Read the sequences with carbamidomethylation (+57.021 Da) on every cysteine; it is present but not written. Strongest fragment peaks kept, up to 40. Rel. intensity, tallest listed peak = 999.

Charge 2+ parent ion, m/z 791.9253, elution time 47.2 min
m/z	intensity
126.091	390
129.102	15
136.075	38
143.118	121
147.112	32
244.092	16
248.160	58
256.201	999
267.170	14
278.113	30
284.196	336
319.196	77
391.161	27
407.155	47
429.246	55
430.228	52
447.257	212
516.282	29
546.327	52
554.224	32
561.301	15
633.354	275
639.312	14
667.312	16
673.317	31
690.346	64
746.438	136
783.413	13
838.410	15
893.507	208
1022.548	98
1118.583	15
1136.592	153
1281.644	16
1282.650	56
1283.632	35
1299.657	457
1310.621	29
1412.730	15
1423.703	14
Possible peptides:
#1 [Acetyl]-KIYNEFISVQATK, probability 0.98
Modified residues: acetylation on the N-terminus | Molecular formula: C73H115N17O22 | Mass error: -2.7 ppm | Organism: Homo sapiens | Neutral mass: 1581.836 Da
Peaks accounted for:
129.102	y1-18
136.075	imm Y
143.118	a1
147.112	y1
244.092	NE internal
248.160	y2
256.201	a2
267.170	b2-17
278.113	YN internal
284.196	b2
319.196	y3
391.161	NEF internal
407.155	YNE internal
429.246	b3-18
430.228	b3-17
447.257	b3
546.327	y5
554.224	YNEF internal
561.301	b4
633.354	y6
673.317	b5-17
690.346	b5
746.438	y7
783.413	parent-17(2+)
893.507	y8
1022.548	y9
1118.583	b9-18
1136.592	b9
1281.644	y11-18
1299.657	y11
1412.730	y12

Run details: The sample was taken from Homo sapiens. The proteins had been digested by trypsin. Fragment ions were generated by HCD.